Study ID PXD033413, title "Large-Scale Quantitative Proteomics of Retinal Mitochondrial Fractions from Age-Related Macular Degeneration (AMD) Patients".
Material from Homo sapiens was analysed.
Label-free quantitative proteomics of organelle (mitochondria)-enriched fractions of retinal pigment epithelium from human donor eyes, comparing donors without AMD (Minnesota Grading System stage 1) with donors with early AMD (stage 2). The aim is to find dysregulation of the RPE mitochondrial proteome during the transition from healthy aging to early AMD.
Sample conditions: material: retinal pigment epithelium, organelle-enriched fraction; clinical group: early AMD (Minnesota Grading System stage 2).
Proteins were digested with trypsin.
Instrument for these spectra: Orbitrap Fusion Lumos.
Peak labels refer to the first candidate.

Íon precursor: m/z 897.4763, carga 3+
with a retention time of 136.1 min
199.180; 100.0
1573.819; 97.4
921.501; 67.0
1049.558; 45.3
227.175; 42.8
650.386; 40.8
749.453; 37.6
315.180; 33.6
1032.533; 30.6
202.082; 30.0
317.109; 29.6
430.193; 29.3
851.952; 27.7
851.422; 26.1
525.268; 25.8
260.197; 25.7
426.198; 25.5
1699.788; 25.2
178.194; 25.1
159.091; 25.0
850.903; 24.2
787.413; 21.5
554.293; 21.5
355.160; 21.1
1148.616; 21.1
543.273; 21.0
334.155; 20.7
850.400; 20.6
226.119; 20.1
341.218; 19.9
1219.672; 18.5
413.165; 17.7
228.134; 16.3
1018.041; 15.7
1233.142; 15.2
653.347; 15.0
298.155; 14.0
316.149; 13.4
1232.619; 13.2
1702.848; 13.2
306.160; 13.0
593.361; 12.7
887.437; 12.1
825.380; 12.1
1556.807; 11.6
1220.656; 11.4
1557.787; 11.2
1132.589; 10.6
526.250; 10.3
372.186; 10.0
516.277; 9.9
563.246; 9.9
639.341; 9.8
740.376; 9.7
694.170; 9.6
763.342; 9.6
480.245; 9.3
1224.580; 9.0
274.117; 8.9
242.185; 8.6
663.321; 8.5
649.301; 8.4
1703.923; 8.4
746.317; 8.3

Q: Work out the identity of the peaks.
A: y_2 +LK (260.20) | y_5 +SFV (593.36) | y_6 +G (650.39) | y_7 +V (749.45) | y_9 +GD (921.50) | y_10 +Q (1049.56) | y_11 +V (1148.62) | y_12 +A (1219.67) | y_15 +PQE (1573.82) | y_15 2+ (787.41) | y_18 2+ +FWK (1018.04) | y_22 2+ (1232.62) | b_2 +LL (227.18) | b_3 +N (341.22) | b_5 +SD (543.27) | y_2-H2O (242.19) | y_10-NH3 (1032.53) | y_10-H2O 2+ (516.28) | y_15-NH3 (1556.81) | b_5-H2O (525.27) | b_5-NH3 (526.25) | b_6-NH3 (639.34) | a_2 (199.18) | internal NS (202.08) | internal PQ (226.12) | internal LN (228.13) | internal FW-CO (306.16) | internal WK (315.18) | internal SDI (316.15) | internal NSD (317.11) | internal FW (334.16) | internal PQE (355.16) | internal PQEA (426.20) | internal LNSD (430.19) | imm(W) (159.09)

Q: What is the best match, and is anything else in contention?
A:
* LLNSDIFWKPQEAVQGDVGSFVLK, 99%

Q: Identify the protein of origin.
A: 2-hydroxyacyl-CoA lyase 2 (ILVBL, A1L0T0), residues 381 to 404.

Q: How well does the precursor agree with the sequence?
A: The error is -1.7 ppm relative to the theoretical m/z of 897.4778.

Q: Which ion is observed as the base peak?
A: What appears at m/z 199.180 is a_2, namely the first 2 residues (LL), charge 1+, minus CO.